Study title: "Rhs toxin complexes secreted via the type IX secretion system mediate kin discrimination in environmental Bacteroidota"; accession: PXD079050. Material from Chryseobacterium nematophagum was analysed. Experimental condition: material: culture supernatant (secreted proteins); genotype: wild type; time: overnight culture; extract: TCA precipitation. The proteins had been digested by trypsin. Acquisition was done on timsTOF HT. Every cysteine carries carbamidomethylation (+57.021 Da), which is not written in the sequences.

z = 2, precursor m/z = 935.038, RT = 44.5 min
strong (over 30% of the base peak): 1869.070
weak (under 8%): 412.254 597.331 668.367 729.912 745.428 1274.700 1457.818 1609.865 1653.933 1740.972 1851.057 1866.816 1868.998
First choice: KSPVPVHSQLFFIEIK (confidence 90%)
Calculated monoisotopic mass: 1868.0560 Da
Explained intensity: 87%
Cleavages seen: 5 of 15
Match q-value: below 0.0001
Observed mass: 1868.061 Da
Residues whose order the peaks leave open: P3-V4, P5-H7, S8-E14, I15-K16
Assignments:
412.254 b_4
745.428 b_7
1457.818 y_12
1609.865 b_14
1653.933 y_14
1740.972 y_15
1869.070 precursor